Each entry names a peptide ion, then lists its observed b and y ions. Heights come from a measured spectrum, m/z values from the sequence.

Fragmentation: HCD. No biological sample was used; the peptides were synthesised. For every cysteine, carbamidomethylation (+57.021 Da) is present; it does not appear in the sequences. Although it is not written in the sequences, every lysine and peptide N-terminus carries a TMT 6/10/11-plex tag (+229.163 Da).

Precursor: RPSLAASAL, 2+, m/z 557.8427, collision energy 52
132.102 100 y1
203.139 37 y2
290.171 3 y3
342.224 43 b4^2+
377.742 76 b5^2+
386.271 71 b1
413.261 26 b6^2+
456.777 6 b7^2+
483.324 5 b2
570.356 20 b3
683.440 39 b4
754.477 39 b5
825.514 8 b6

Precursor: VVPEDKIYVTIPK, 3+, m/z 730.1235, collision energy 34
329.239 42 b1
376.276 8 y1
428.307 51 b2
473.328 100 y2
563.847 18 b6^2+
586.413 9 y3
620.389 27 b7^2+
654.402 4 b4
687.460 19 y4
701.921 32 b8^2+
710.471 55 y8^2+
751.455 25 b9^2+
767.984 6 y9^2+
769.429 24 b5
786.529 10 y5
801.979 24 b10^2+
858.521 16 b11^2+
881.032 38 y11^2+
930.566 13 y12^2+
949.592 10 y6
1062.676 2 y7

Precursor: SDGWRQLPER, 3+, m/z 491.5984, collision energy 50
175.119 100 y1
201.111 2 y3^2+
304.162 9 y2
317.202 16 b1
401.214 41 y3
416.219 31 b5^2+
432.229 68 b2
480.248 8 b6^2+
489.251 44 b3
514.298 15 y4
521.283 3 y8^2+
642.357 14 y5
675.330 13 b4
831.431 3 b5

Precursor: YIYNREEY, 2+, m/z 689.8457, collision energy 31
182.081 33 y1
393.234 93 b1
470.266 47 b5^2+
506.318 100 b2
534.787 53 b6^2+
596.267 10 y4
599.309 83 b7^2+
669.381 65 b3
710.310 21 y5
783.424 43 b4
873.374 48 y6
986.458 83 y7
1068.568 5 b6

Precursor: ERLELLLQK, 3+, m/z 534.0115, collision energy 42
252.671 2 y2^2+
258.161 28 b2^2+
309.213 1 y3^2+
314.703 6 b3^2+
359.213 7 b1
376.276 80 y1
379.224 99 b4^2+
435.766 35 b5^2+
492.308 48 b6^2+
504.334 100 y2
515.314 6 b2
548.850 22 b7^2+
612.879 14 b8^2+
617.418 64 y3
621.411 7 y8^2+
628.398 4 b3
730.502 21 y4
757.441 23 b4
843.586 10 y5
870.525 20 b5
972.629 2 y6
983.609 21 b6
1085.713 4 y7
1096.693 10 b7
1224.751 5 b8

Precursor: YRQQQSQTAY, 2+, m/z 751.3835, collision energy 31
182.081 11 y1
253.118 7 y2
354.166 4 y3
393.234 3 b1
467.259 8 b5^2+
510.775 11 b6^2+
549.335 4 b2
574.804 55 b7^2+
625.328 100 b8^2+
660.847 100 b9^2+
677.393 4 b3
697.315 1 y6
805.452 5 b4
933.510 10 b5
1020.542 8 b6
1109.533 7 y9
1148.601 18 b7
1249.649 7 b8
1320.686 4 b9

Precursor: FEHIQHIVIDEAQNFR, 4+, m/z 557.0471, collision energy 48
175.119 35 y1
322.174 32 b3^2+
377.239 10 b1
378.716 15 b4^2+
436.230 22 y3
442.745 49 b5^2+
506.281 52 b2
511.274 40 b6^2+
546.278 5 y9^2+
564.289 22 y4
567.817 5 b7^2+
617.351 4 b8^2+
635.326 17 y5
643.340 100 b3
756.424 46 b4
764.369 11 y6
879.396 9 y7
884.483 65 b5
992.480 3 y8